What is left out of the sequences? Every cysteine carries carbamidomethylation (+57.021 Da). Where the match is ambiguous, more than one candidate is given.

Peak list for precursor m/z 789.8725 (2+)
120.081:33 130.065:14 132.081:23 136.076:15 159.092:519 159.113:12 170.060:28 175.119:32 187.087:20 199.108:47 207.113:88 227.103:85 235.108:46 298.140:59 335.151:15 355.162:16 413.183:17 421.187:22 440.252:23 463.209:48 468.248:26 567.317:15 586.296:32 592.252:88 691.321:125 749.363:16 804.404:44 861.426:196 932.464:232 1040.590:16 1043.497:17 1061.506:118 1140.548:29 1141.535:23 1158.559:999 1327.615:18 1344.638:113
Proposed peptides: {"SFWPEAGLVEQCR": "99%"}
Monoisotopic mass: 1577.7297 Da
Error: +0.5 ppm
Explained intensity: 94%
Cleavages seen: 11 of 12
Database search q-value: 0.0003
Stretches of unproven order: S1-F2
Fragment matches:
- 120.081: imm F
- 159.092: imm W
- 175.119: y1
- 199.108: internal-PE-28
- 207.113: a2
- 227.103: internal-PE
- 235.108: b2
- 298.140: internal-PEA
- 335.151: y2
- 355.162: internal-PEAG
- 413.183: internal-WPE
- 421.187: b3
- 463.209: y3
- 468.248: internal-PEAGL
- 567.317: internal-PEAGLV
- 592.252: y4
- 691.321: y5
- 804.404: y6
- 861.426: y7
- 932.464: y8
- 1043.497: y9-18
- 1061.506: y9
- 1140.548: y10-18
- 1141.535: y10-17
- 1158.559: y10
- 1327.615: y11-17
- 1344.638: y11

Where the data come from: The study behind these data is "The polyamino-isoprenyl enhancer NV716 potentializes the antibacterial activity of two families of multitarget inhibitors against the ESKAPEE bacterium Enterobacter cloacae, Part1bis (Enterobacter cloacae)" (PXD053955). The sample derives from Enterobacter cloacae. Conditions of this sample: strain: ATCC 23355; material: cell lysate; extract: streptavidin enrichment of click-labelled proteins. Enzyme: trypsin. Spectrometer: Q Exactive Plus. Multiply charged fragments may be listed at their singly charged m/z, since the data were charge-deconvoluted.